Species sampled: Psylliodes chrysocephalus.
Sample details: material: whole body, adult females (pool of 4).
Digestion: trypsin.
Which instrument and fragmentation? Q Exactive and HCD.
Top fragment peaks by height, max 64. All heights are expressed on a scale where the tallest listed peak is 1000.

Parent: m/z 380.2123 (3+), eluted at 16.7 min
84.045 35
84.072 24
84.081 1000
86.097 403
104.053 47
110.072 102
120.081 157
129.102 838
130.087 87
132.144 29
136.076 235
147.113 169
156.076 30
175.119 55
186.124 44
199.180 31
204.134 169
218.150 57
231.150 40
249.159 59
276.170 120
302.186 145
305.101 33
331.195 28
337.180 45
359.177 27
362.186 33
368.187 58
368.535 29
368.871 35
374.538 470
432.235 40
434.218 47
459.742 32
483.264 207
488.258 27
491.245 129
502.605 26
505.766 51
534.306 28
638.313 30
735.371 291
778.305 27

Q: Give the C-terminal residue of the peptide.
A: K = lysine.

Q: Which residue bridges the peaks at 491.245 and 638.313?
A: A difference of 147.068 is observed; it matches phenylalanine (F), residue mass 147.068.

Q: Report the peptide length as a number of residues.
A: The peptide has 10 residues.

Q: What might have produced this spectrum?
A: KFKPFGTEGK [0.99]

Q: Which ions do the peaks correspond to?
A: [(84.05, "imm(E-H2O)"), (84.08, "imm(K-NH3)"), (120.08, "imm(F)"), (129.10, "y1-H2O"), (130.09, "y1-NH3"), (147.11, "y1"), (186.12, "y2-H2O"), (204.13, "y2"), (276.17, "b2"), (359.18, "y7-H2O(2+)"), (368.19, "y7(2+)"), (374.54, "precursor-NH3(3+)"), (432.24, "y8(2+)"), (459.74, "b8-NH3(2+)"), (491.25, "y5"), (505.77, "y9(2+)"), (638.31, "y6"), (735.37, "y7")]

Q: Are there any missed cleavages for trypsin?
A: Yes, 1; the enzyme did not cut after K1.

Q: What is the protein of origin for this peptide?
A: Calreticulin (PSYICH_LOCUS3617, A0A9P0CJQ3), residues 79 to 88.

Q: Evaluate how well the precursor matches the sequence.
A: theoretical_mz=380.2134; error=-2.8 ppm.